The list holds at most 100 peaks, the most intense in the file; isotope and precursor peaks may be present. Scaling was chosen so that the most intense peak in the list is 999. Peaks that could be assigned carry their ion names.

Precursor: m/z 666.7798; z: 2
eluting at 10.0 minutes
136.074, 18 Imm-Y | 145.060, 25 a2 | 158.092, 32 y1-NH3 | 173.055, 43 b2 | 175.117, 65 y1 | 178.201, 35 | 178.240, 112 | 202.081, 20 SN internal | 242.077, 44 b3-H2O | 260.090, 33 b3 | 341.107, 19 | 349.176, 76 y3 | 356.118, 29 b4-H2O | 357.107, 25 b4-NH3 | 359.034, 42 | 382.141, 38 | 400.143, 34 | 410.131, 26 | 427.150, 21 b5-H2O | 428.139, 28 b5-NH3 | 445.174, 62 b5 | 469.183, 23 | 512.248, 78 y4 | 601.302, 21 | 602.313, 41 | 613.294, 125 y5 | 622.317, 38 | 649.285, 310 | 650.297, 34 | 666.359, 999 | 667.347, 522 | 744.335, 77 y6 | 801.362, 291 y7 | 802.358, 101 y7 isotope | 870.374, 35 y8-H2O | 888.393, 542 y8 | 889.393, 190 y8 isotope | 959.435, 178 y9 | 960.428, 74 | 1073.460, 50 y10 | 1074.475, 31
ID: DGSNASGMTYSSR, probability 99%
Calculated monoisotopic mass: 1331.5412 Da | Explained intensity: 48% | Backbone bonds with an ion: 10 of 12 | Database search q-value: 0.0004 | Precursor neutral mass: 1331.545 Da | Residues the ladder does not order: D1-G2

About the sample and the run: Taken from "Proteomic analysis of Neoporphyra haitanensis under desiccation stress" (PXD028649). The sample was obtained from Pyropia haitanensis. The study asks how the intertidal red alga Neoporphyra haitanensis responds at the protein level to desiccation and rehydration cycling. Thalli were air-dried to set relative water contents and then rehydrated. These runs compare fully hydrated thalli with thalli dried to 5% relative water content, using label-free proteomics. Conditions of this sample: material: thalli; treatment: hydrated (control). Protease: trypsin. These are HCD spectra acquired on Orbitrap Fusion Lumos.